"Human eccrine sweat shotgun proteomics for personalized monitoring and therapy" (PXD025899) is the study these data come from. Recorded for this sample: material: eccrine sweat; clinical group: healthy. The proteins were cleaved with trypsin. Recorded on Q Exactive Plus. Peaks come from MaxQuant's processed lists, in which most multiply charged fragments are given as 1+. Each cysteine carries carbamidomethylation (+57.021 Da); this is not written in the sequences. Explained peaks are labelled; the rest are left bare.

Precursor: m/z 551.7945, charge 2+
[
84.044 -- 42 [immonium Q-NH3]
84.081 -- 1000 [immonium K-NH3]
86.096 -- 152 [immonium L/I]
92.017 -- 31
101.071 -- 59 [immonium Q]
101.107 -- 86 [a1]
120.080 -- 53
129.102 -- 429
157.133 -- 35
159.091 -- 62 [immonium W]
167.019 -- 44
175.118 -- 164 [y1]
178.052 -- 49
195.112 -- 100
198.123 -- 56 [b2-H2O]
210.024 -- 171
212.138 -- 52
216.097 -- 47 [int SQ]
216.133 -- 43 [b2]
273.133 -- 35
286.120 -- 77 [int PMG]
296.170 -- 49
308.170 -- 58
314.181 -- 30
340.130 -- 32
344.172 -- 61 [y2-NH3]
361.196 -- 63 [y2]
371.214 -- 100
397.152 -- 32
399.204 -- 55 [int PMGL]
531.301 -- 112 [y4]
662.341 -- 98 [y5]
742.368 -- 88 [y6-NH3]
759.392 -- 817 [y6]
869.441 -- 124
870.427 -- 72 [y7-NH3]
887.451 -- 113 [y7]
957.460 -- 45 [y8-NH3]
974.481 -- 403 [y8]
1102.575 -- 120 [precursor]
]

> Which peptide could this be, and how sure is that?
#1 KSQPMGLWR (0.99)

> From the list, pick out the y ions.
y1, y2, y4, y5, y6, y7 and y8.

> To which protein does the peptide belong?
Zinc-alpha-2-glycoprotein (AZGP1, P25311), residues 67 to 75.

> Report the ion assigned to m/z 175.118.
The ion at m/z 175.118 is y1, corresponding to the last residue (R), charge 1+.

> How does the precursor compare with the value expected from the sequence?
The theoretical m/z is 551.7949, which gives an error of -0.8 ppm.